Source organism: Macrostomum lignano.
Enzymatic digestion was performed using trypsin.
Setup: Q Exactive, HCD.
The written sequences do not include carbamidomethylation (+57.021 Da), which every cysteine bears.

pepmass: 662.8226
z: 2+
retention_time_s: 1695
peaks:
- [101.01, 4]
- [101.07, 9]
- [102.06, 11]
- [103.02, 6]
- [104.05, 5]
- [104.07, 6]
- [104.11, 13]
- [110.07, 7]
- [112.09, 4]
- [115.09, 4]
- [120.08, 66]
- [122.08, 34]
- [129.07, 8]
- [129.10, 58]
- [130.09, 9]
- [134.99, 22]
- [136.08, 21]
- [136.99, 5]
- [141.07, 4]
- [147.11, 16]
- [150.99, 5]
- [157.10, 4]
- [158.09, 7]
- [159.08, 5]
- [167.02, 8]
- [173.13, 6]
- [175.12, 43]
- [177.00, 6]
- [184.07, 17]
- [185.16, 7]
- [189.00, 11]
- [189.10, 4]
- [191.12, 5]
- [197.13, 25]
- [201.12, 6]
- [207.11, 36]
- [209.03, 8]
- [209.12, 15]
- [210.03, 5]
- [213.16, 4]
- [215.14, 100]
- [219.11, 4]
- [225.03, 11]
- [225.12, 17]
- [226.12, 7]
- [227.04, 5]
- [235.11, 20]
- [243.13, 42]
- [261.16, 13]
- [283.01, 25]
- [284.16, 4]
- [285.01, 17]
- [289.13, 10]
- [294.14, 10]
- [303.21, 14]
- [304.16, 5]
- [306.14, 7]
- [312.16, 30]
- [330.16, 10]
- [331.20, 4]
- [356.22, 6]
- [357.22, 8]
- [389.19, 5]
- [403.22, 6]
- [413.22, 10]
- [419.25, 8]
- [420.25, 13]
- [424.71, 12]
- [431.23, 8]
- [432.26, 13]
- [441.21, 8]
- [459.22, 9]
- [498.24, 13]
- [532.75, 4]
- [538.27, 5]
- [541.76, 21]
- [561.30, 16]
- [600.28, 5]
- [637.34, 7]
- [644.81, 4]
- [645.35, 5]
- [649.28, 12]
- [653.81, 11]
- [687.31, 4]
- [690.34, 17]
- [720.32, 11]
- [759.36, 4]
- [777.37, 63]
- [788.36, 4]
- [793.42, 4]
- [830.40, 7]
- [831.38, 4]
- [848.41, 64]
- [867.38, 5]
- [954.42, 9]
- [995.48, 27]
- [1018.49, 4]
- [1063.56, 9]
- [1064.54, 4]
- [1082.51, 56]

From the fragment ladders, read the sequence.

The precursor has m/z 662.8226 and charge 2+, which gives a neutral mass of 1323.631 Da.

y-ion series, C-terminus onward, starting at 19.018 (water plus a proton):
y1 147.11: +128.09 = K
y2 303.21: +156.10 = R
y3 432.26: +129.05 = E
y4 561.30: +129.04 = E
y5 690.34: +129.04 = E
y6 777.37: +87.03 = S
y7 848.41: +71.04 = A
y8 995.48: +147.07 = F
y9 1082.51: +87.03 = S
What remains between the final y ion and the whole peptide (MH+)? 242.13 = perhaps E + L/I, or K + N (order unknown)

In the b series, reading runs from the N-terminus and begins at a proton (1.007):
b2 243.13: +242.12 = perhaps E + L/I, or K + N (order unknown)
b3 330.16: +87.03 = S

Result: <242.12>SFASEEERK, incomplete where a mass is shown.

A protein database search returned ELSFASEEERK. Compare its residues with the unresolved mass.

- EL: calculated 242.127, observed 242.12
Its calculated mass is 1323.631 Da, and the precursor gives 1323.631.

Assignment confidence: very strong
Fragment ions: [(215.14, "a2"), (120.08, "immonium F"), (848.41, "y7"), (777.37, "y6"), (129.10, "y1-18"), (1082.51, "y9"), (243.13, "b2"), (207.11, "internal SF-28"), (312.16, "b3-18"), (995.48, "y8"), (541.76, "y9^2"), (235.11, "internal SF"), (225.12, "b2-18"), (690.34, "y5"), (147.11, "y1"), (561.30, "y4"), (303.21, "y2"), (432.26, "y3"), (498.24, "y8^2"), (424.71, "y7^2"), (653.81, "parent-18^2"), (102.06, "a1"), (330.16, "b3"), (459.22, "b4-18"), (130.09, "y1-17"), (306.14, "internal SFA"), (830.40, "y7-18"), (201.12, "internal LS"), (173.13, "internal LS-28"), (389.19, "y6^2"), (159.08, "internal AS"), (191.12, "internal FA-28"), (141.07, "internal AS-18"), (219.11, "internal FA"), (759.36, "y6-18"), (532.75, "y9-18^2"), (112.09, "immonium R-17"), (831.38, "y7-17")]